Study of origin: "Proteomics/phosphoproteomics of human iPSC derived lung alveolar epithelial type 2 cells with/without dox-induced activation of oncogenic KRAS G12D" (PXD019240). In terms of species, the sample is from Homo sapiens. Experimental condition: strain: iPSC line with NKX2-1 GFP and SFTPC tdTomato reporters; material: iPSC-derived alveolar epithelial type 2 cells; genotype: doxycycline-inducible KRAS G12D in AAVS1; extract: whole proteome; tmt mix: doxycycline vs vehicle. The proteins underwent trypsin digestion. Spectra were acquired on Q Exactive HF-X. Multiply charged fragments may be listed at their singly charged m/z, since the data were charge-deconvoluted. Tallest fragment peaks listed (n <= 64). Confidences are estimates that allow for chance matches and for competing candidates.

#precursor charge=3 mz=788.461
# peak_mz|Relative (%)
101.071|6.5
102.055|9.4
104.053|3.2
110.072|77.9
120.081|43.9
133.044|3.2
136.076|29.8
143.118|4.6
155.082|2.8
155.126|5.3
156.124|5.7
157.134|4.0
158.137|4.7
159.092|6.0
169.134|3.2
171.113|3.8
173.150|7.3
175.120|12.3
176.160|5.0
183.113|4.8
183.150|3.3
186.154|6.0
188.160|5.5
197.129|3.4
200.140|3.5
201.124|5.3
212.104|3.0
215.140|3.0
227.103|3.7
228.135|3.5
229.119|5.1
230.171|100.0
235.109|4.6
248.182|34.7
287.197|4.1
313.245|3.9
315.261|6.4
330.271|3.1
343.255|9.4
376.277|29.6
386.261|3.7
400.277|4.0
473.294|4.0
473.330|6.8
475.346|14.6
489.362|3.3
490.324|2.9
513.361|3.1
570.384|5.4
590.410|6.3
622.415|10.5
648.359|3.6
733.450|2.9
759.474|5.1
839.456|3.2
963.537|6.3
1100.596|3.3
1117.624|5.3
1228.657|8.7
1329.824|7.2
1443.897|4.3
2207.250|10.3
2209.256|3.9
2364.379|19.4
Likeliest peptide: (tmt)-LFGYEMAEFK(tmt)VTIK(tmt) (90%)
Molecular formula: C104[13C]12H182N19[15N]3O27S
Monoisotopic mass: 2362.3579 Da
Share of listed intensity explained: 40%
Cleavages seen: 6 of 13
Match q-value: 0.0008
Protein: mRNA turnover protein 4 homolog (MRTO4, Q9UKD2)
Position in protein: 192-205
Organism: Homo sapiens
Order not fixed by the main ion series: G3-E5, M6-V11
Identified fragments: 230.171 = cleaved tag, 120.081 = immonium F, 136.076 = immonium Y, 376.277 = y1+, 102.055 = immonium E, 343.255 = b1+, 315.261 = a1+, 590.410 = y3+, 287.197 = y3-NH3++, 489.362 = y2+, 839.456 = b5+, 104.053 = immonium M, 733.450 = int EFK(tmt)V, 490.324 = b2+